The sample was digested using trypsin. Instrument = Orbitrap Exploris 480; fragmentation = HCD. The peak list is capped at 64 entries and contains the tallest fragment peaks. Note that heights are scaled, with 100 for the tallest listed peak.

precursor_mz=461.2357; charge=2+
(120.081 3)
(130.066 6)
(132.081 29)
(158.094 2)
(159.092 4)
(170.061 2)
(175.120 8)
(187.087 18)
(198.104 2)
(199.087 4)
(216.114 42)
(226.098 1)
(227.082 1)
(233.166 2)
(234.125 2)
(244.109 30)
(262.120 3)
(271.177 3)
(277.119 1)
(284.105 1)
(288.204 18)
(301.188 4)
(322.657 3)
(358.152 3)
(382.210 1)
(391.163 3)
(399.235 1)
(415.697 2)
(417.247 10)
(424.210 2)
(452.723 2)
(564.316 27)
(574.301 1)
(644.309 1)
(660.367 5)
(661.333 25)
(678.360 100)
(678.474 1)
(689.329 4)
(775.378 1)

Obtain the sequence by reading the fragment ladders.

The neutral mass of the precursor (m/z 461.2357, 2+) is 920.457 Da.

y ions, from the C-terminus, starting at water plus a proton (19.018):
y1 175.120: +156.102 = R
y2 288.204: +113.084 = L/I
y3 417.247: +129.043 = E
y4 564.316: +147.069 = F
y5 678.360: +114.044 = N
From the last y ion up to MH+: 243.10 = a gap (could be D + K, or D + Q, or E + N, or G + W, in either order)

The b ladder begins at 1.007 (a proton) and is read from the N-terminus:
b2 244.109: +243.102 = a gap (could be D + Q, or E + N, or G + W, in either order)
b3 358.152: +114.043 = N

From these steps alone: [243.102 Da]NFELR. Each L may be isoleucine.

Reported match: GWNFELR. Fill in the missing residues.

243.102 Da is GW, whose residues add up to 243.101.
Whole peptide: calculated 920.450 Da, measured 920.457.

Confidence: high, 99%
Interpreted peaks: y1 175.120, y2 288.204, y3 417.247, y4 564.316, y5 678.360, b2 244.109, b3 358.152, y1-NH3 158.094, y2-NH3 271.177, y3-H2O 399.235, y5-NH3 661.333, y6-NH3 2+ 424.210, b2-H2O 226.098, a2 216.114, parent-NH3 2+ 452.723, int(NF-CO) 234.125, int(NF) 262.120, int(FE) 277.119, int(NFE) 391.163, immonium F 120.081, immonium W 159.092